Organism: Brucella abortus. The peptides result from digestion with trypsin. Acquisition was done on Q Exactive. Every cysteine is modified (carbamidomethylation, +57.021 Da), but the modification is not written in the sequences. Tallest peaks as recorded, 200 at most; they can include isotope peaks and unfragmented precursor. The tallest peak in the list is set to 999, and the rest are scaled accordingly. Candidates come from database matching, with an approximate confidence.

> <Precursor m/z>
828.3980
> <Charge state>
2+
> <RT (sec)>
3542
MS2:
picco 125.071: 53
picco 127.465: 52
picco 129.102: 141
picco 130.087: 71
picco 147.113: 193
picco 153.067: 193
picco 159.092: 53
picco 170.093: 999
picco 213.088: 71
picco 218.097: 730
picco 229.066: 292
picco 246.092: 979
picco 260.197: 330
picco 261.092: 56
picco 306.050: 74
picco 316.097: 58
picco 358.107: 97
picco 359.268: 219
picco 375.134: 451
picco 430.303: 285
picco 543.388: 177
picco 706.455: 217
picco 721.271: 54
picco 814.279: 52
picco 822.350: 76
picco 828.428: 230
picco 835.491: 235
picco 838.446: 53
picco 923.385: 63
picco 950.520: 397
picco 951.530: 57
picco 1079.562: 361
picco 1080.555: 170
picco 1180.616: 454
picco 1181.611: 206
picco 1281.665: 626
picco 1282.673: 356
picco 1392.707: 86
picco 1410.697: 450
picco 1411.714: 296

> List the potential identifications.
NMETTEDEYLAVIK (prob. 99%)

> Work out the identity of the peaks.
b_2 246.092
a_2 218.097
y_11 1281.665
y_10 1180.616
b_3 375.134
y_12 1410.697
y_8 950.520
y_9 1079.562
y_11 13C 1282.673
y_2 260.197
b_2-NH3 229.066
y_4 430.303
y_7 835.491
y_3 359.268
y_6 706.455
y_10 13C 1181.611
y_1 147.113
y_5 543.388
y_1-H2O 129.102
b_3-NH3 358.107
y_12-H2O 1392.707
y_1-NH3 130.087
y_8 13C 951.530
int ME 261.092

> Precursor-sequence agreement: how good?
m/z calculated: 828.3953. Resulting error: +3.3 ppm.

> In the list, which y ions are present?
y1, y2, y3, y4, y5, y6, y7, y8, y9, y10, y11 and y12.

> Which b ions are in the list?
b2 and b3.

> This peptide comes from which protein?
Octaprenyl diphosphate synthase (BruAb1_0424, Q57EW4), residues 169 to 182.